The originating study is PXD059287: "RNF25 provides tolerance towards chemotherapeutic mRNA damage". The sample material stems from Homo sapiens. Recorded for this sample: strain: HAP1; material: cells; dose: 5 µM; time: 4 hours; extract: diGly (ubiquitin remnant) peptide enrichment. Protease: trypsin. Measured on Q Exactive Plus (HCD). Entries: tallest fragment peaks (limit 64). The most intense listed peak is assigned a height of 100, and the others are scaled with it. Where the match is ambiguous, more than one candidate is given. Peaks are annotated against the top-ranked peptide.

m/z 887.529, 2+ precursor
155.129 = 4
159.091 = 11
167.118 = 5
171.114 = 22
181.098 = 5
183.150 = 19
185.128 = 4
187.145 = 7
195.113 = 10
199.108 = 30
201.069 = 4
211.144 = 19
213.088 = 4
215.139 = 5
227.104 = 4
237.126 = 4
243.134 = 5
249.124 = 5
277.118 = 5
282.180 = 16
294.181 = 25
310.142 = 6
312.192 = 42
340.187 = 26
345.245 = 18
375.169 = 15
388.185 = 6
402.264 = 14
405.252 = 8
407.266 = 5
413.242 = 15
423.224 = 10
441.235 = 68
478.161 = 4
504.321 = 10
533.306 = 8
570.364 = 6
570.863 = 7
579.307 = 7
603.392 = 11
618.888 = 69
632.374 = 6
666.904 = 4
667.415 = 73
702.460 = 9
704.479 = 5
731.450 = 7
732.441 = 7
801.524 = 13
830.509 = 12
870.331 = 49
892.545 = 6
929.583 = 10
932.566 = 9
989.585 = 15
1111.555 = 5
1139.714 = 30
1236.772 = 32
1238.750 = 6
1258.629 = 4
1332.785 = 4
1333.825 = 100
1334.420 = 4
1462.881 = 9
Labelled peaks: 167.118 (int PP-28); 171.114 (a2); 181.098 (b2-18); 183.150 (int PL-28); 195.113 (int PP); 199.108 (b2); 211.144 (int PL); 215.139 (int LE-28); 227.104 (int EP); 243.134 (int LE); 294.181 (b3-18); 312.192 (b3); 340.187 (int PLE); 345.245 (y3); 402.264 (y4); 405.252 (int PPPI); 407.266 (int PPIV); 413.242 (a4); 423.224 (b4-18); 441.235 (b4); 504.321 (int PPPIV); 533.306 (y5); 570.364 (y11^2+); 570.863 (y11^2+ isotope); 618.888 (y12^2+); 632.374 (y6); 667.415 (y13^2+); 731.450 (y7); 830.509 (y8); 929.583 (y9); 1139.714 (y11); 1236.772 (y12); 1333.825 (y13); 1462.881 (y14)
Match: TPLEPPPIVVVVMGPPK(+4), 0.99
PTMs: a SILAC label on K17; Formula: C84H136[2H]4N18O21S; Calculated monoisotopic mass: 1773.0412 Da; Share of listed intensity explained: 74%; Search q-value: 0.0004; Source protein: Ribosome biogenesis protein BMS1 homolog (BMS1, Q14692); Protein positions: 76-92; Precursor neutral mass: 1773.043 Da; Stretches of unproven order: T1-P2, P7-I8, P15-K17